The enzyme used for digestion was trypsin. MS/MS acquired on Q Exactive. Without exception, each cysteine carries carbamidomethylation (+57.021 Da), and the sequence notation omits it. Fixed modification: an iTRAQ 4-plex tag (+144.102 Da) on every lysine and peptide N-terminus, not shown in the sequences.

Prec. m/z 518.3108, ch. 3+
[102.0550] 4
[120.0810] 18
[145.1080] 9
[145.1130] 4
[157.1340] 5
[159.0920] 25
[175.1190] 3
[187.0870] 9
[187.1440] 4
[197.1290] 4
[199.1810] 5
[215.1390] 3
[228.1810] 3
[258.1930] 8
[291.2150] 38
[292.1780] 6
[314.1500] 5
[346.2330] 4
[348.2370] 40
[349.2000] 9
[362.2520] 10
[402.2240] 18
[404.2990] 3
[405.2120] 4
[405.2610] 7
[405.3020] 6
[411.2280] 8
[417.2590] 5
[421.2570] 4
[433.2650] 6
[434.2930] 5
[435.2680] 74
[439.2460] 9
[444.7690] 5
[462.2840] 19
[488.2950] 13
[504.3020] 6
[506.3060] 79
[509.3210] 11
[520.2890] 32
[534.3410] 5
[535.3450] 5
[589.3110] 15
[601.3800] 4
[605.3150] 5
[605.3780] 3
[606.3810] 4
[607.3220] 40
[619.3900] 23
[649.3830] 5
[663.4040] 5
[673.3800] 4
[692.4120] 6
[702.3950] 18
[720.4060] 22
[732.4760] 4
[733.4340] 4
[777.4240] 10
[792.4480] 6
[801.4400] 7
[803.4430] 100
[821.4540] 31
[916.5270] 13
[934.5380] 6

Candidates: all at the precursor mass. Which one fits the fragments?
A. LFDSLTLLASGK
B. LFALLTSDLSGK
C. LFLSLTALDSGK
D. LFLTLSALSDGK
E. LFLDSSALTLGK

Best fit: A
Matched ions (b and y): 13 for A, 5 for B, 6 for C, 9 for D and 6 for E.

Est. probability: 99%
Marked peaks:
120.0810,imm. F
145.1080,cleaved tag
187.1440,internal LT-CO
197.1290,internal LT-H2O
215.1390,internal LT
258.1930,b1
291.2150,y1
348.2370,y2
405.2610,b2
417.2590,y3-H2O
435.2680,y3
488.2950,y4-H2O
506.3060,y4
520.2890,b3
589.3110,b4-H2O
601.3800,y5-H2O
607.3220,b4
619.3900,y5
692.4120,a5
702.3950,b5-H2O
720.4060,b5
732.4760,y6
803.4430,b6-H2O
821.4540,b6
916.5270,b7-H2O
934.5380,b7